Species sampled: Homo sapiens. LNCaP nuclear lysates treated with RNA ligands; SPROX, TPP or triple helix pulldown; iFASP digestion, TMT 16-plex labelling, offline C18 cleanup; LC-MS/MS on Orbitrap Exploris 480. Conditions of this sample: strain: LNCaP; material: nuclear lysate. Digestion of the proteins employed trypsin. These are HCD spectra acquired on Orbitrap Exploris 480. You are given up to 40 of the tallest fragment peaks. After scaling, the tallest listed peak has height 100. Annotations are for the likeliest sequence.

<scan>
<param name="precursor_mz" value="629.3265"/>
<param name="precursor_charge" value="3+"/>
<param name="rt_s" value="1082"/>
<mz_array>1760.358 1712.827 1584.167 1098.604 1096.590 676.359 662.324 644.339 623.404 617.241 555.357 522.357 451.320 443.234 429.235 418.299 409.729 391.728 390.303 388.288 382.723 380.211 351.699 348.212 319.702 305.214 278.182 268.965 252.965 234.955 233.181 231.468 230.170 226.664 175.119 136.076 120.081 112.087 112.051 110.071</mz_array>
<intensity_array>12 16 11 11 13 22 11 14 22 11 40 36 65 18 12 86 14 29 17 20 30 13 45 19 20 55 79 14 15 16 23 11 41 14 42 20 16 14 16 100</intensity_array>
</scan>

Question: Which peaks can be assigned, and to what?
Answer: y1 = 451.32 | y2 = 522.36 | y3 = 623.40 | b1 = 418.30 | b2 = 555.36 | b2(2+) = 278.18 | b3(2+) = 351.70 | b4(2+) = 380.21 | a1 = 390.30 | imm. H = 110.07 | intact tag = 305.21

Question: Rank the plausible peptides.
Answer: [TMTpro]-IHM[Oxidation]GSCAENTAK[TMTpro] 99%